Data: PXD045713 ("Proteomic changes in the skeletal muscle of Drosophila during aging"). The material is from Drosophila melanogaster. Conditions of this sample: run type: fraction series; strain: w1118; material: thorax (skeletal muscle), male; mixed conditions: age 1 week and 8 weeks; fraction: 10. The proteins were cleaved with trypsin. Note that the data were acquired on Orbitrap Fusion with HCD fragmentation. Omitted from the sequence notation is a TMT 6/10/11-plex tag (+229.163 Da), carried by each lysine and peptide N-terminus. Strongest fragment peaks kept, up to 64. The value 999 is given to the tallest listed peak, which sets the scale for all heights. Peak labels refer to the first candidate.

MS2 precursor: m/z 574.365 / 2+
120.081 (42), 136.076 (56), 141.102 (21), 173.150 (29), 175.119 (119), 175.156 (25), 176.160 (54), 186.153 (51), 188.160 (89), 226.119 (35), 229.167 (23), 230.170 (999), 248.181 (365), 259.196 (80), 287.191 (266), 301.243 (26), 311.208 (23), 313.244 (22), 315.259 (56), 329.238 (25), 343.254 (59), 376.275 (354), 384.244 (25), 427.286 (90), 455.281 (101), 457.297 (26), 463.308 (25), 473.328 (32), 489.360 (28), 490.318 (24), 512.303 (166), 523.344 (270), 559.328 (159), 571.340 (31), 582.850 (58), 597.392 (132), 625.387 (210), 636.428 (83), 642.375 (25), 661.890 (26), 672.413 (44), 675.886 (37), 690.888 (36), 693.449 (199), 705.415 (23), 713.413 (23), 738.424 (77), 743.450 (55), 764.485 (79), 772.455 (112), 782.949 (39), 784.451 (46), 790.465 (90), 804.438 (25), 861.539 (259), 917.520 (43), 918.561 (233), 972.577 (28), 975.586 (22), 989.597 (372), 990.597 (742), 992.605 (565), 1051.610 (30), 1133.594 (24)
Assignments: 376.275 y1 +K; 523.344 y2 +F; 636.428 y3 +L; 693.449 y4 +G; 764.485 y5 +A; 861.539 y6 +P; 287.191 b1 +G; 384.244 b2 +P; 455.281 b3 +A; 512.303 b4 +G; 625.387 b5 +L; 772.455 b6 +F; 259.196 a1; 427.286 a3; 597.392 a5; 226.119 internal-PAG; 120.081 immonium F; 230.170 cleaved tag
Sequence: GPAGLFK
Probability correct: 0.99
Calculated monoisotopic mass: 1146.7167 Da
Intensity explained: 46%
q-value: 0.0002
Measured neutral mass: 1146.715 Da
Stretches of unproven order: none